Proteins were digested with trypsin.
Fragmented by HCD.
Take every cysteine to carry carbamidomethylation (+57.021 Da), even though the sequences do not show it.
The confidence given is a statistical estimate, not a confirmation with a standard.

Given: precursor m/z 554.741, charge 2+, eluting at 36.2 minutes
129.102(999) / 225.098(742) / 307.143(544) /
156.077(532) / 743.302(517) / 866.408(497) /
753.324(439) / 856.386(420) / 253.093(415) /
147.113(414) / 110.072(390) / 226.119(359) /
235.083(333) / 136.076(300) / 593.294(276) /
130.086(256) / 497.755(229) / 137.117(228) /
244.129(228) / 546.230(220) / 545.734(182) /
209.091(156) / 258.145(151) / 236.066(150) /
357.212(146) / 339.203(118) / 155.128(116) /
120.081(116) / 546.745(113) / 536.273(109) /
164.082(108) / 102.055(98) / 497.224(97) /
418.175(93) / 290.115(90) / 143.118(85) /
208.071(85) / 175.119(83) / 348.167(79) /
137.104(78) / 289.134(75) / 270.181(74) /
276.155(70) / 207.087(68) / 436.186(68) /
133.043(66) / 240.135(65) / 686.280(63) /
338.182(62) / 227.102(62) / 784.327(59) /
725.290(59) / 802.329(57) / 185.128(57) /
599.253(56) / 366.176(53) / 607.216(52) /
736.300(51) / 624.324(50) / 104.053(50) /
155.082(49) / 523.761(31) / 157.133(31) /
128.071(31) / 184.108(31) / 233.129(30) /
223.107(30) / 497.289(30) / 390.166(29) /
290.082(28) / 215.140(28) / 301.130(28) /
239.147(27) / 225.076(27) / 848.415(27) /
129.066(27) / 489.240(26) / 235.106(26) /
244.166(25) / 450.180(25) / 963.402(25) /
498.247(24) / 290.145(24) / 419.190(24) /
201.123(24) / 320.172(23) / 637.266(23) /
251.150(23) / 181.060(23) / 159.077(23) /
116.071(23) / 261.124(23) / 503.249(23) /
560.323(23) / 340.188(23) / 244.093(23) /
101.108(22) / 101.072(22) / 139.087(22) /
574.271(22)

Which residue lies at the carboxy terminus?
Lysine [K].

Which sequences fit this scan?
{"N(deam)HLGSYECK": "99%"}

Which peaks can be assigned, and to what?
129.102 y_1-H2O
225.098 a_2
307.143 y_2
743.302 y_6
856.386 y_7
253.093 b_2
147.113 y_1
110.072 imm(H)
235.083 b_2-H2O
136.076 imm(Y)
130.086 y_1-NH3
546.230 precursor-NH3++
545.734 precursor-H2O++
258.145 int LGS
236.066 b_2-NH3
102.055 imm(E)
497.224 y_8++
418.175 y_3-H2O
290.115 y_2-NH3
348.167 b_3-H2O
289.134 y_2-H2O
436.186 y_3
133.043 imm(C(cam))
240.135 int LGS-H2O
686.280 y_5
338.182 a_3
784.327 b_7-H2O
725.290 y_6-H2O
802.329 b_7
599.253 y_4
366.176 b_3
290.082 int EC
251.150 int HL
101.108 imm(K)

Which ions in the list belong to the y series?
y1, y2, y3, y4, y5, y6, y7 and y8.

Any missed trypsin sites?
Count: 0.

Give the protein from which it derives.
Splicing factor 3A subunit 2 (SF3A2, Q15428), residues 49 to 57.

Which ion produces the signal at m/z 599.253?
At m/z 599.253 the ion is y_4, which denotes the last 4 residues (YECK), charge 1+.